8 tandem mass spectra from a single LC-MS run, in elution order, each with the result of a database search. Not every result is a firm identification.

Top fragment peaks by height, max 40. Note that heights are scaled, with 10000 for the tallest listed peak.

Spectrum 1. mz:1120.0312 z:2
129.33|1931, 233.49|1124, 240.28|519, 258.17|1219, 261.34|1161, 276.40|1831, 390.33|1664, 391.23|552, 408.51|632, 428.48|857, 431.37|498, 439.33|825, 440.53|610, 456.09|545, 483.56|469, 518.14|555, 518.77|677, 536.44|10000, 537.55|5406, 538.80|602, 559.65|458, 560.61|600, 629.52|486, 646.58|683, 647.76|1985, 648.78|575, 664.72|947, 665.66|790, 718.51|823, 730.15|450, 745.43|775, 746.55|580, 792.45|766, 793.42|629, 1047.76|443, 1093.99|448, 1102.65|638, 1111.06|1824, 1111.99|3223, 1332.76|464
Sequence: KLGEMWNNTAADDKQPYEK via the M+1 peak (0.85); else another sequence or form (0.15)
Modified residues: none; Molecular formula: C97H148N26O33S; Intensity explained: 41%; Residues whose order the peaks leave open: K1-E4, N7-D13, E18-K19
Interpreted peaks:
y1-H2O	129.33
y2-H2O	258.17
y2	276.40
b4	428.48
y3	439.33
y4	536.44
b5	559.65
y5-H2O	646.58
y5	664.72
b6	745.43
y6	792.45

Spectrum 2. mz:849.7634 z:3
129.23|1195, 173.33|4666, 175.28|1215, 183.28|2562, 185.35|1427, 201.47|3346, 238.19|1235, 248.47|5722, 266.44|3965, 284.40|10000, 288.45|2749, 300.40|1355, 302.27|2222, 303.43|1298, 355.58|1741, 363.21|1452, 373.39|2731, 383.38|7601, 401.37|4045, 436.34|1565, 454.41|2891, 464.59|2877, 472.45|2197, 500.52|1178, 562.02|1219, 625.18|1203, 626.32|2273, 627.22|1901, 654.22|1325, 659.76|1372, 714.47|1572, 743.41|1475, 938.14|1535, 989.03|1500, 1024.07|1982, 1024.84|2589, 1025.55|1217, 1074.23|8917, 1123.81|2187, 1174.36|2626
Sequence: VTTVVATPGQGPDRPQEVSYTDTK via the M+1 peak (0.15); else VTTVVATPGQ(deam)GPDRPQEVSYTDTK (0.10); else VTTVVATPGQGPDRPQ(deam)EVSYTDTK (0.10); else another sequence or form (0.65)
Interpreted peaks for the leading candidate:
y1-H2O	129.23
a2	173.33
b2-H2O	183.28
b2 or b4++	201.47
y2	248.47
b3-H2O	284.40
b3	302.27
y3	363.21
a4	373.39
b4-H2O	383.38
b4	401.37
y4	464.59
b5	500.52
y18+++	659.76
y6	714.47
y17++	938.14
y19++	1024.07

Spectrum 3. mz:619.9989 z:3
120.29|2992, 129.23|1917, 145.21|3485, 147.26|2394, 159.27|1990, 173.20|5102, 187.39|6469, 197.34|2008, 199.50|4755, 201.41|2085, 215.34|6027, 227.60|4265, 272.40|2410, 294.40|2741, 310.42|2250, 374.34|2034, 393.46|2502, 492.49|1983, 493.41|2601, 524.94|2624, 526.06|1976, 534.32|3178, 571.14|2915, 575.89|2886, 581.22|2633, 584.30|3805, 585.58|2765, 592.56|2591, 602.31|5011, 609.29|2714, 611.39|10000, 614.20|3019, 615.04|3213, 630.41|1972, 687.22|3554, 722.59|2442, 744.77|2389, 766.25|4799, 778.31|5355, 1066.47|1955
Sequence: LTLSALVDGK(carb)SFNAGGHK (0.25); else LTLSALVDGKSFNAGGHK(carb) (0.05); else another sequence or form (0.70)
The doubt is over which residue is modified.
Interpreted peaks for the leading candidate:
imm. F	120.29
y1-H2O	129.23
y1	147.26
b2	215.34
y11++ or b6-H2O	581.22
precursor-H2O+++	614.20
y12++	630.41
y13++	687.22
y14++	722.59
y15++	766.25

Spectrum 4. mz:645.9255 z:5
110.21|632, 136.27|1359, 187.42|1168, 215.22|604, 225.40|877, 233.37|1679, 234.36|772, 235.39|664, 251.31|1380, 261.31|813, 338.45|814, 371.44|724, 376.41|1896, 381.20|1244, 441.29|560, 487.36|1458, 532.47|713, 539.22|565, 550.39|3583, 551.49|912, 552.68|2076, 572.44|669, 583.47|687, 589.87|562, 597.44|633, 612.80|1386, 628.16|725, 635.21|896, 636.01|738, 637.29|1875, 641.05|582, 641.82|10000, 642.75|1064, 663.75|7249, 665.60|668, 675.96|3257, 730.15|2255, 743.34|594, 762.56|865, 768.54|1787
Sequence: HSLPDLPYDYGALEPHINAQIMQLHHSK via the M+1 peak (0.85); else another sequence or form (0.15)
Modified residues: none; Molecular formula: C145H218N40O42S; Intensity explained: 36%; Residues whose order the peaks leave open: H1-S2, P4-D5, Y10-A12, L13-H25, H26-K28
Interpreted peaks:
imm. Y	136.27
b2	225.40
b3	338.45
y3	371.44
b7++	381.20
b5-H2O	532.47
b5	550.39
b5 M+1	551.49
b6	663.75
b12++	665.60
y19+++	730.15
y20+++	768.54

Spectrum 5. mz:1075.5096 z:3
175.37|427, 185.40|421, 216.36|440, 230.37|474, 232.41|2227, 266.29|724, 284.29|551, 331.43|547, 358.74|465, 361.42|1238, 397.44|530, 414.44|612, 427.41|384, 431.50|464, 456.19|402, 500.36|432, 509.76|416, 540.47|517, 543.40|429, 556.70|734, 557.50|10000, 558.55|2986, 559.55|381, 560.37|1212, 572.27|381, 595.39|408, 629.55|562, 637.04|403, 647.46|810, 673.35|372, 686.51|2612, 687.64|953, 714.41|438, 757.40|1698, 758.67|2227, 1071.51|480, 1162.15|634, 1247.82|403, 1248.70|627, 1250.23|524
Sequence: SDTQQSEVTLSEPSVLSSTSQFQAEPVEGR via the M+1 peak (0.50); else SDTQQSEVTLSEPSVLSSTSQ(deam)FQAEPVEGR (0.20); else SDTQQSEVTLSEPSVLSSTSQFQ(deam)AEPVEGR (0.15); else another sequence or form (0.15)
Interpreted peaks for the leading candidate:
y1	175.37
y2	232.41
y3	361.42
y5-NH3	540.47
b5-NH3	543.40
y5	557.50
y5 M+1	558.55
b5	560.37
b6	647.46
y6	686.51
y6 M+1	687.64
y7	757.40
y11	1247.82

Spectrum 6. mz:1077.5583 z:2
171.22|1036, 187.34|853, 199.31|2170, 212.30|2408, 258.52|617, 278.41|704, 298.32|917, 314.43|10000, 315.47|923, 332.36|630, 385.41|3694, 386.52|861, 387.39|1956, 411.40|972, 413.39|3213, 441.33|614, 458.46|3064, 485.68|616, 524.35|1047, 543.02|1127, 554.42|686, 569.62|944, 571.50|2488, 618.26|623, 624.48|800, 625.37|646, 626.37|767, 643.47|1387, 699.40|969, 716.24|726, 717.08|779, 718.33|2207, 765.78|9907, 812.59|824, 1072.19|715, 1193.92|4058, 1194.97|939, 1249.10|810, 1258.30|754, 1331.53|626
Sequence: VVDVPNPPFDLELTNQLDK via the M+1 peak (0.50); else VVDVPN(deam)PPFDLELTNQLDK (0.10); else another sequence or form (0.40)
Either deamidation, or the instrument picked a heavier isotope.
Interpreted peaks for the leading candidate:
a2	171.22
b2	199.31
b3	314.43
a4	385.41
b4	413.39
b6	624.48
y12++	717.08
y6	718.33
y13++	765.78
b11	1193.92
b11 M+1	1194.97

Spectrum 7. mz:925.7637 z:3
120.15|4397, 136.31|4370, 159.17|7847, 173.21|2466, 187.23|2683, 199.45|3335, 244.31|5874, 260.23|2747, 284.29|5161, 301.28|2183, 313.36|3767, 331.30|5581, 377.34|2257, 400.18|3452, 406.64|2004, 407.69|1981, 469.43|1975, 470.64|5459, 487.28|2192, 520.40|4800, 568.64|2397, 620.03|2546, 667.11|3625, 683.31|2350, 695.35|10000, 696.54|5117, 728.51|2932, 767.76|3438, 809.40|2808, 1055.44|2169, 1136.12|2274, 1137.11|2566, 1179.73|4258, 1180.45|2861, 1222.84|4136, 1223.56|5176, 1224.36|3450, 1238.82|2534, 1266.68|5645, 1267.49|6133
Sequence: SGVSSSYVEEMYFAWLENPQSVHK via the M+1 peak (0.40); else SGVSSSYVEEMYFAWLEN(deam)PQSVHK (0.25); else SGVSSSYVEEMYFAWLENPQ(deam)SVHK (0.10); else another sequence or form (0.25)
Interpreted peaks for the leading candidate:
imm. F	120.15
imm. Y	136.31
imm. W	159.17
b3	244.31
y2	284.29
b4-H2O	313.36
b4	331.30
y4	470.64
b6-H2O	487.28
y6	695.35
y6 M+1	696.54
y12++	728.51
y7	809.40
y20++	1222.84

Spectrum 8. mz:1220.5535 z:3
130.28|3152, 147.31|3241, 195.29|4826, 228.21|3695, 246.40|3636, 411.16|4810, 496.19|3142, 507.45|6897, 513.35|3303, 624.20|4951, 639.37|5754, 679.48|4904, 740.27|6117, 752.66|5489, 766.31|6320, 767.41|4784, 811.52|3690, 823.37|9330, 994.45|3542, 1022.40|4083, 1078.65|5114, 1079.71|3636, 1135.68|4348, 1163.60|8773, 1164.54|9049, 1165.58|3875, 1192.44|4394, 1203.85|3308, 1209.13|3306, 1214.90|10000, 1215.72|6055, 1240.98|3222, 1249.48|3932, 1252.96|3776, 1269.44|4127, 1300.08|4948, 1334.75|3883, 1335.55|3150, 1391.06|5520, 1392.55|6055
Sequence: GHSELDTAFMYC(cam)DGQSENILGGLGLGLGSGDC(cam)TVK via the M+1 peak (0.75); else GHSELDTAFMYC(cam)DGQSEN(deam)ILGGLGLGLGSGDC(cam)TVK (0.05); else another sequence or form (0.20)
Interpreted peaks for the leading candidate:
y1	147.31
b2	195.29
y2-H2O	228.21
y2	246.40
b4	411.16
y4	507.45
b6	639.37
y6	679.48
b7	740.27
y16++	752.66
y7	766.31
b8	811.52
y8	823.37
b18++	1022.40
b19++	1078.65
y12	1163.60
b22++	1192.44

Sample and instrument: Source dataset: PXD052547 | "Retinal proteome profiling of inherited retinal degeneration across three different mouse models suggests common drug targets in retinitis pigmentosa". This sample is of Mus musculus origin. The study profiles the retinal proteome of three inherited retinal degeneration mouse models (rd10, RhoP23H/WT and Rpe65 knockout) against age- and sex-matched wild-type mice to find shared disease pathways and drug targets in retinitis pigmentosa. Cohorts were raised at two institutions and measured in three facilities with data-dependent or data-independent acquisition. The runs here are P23H heterozygous retinas from one data-dependent acquisition cohort. The sample: material: retina; genotype: RhoP23H/WT heterozygous; health: retinitis pigmentosa model (autosomal dominant). The proteins underwent trypsin digestion. Recorded with HCD fragmentation (instrument: Orbitrap Fusion Lumos). The fragment scans are low resolution (about ±0.5 m/z).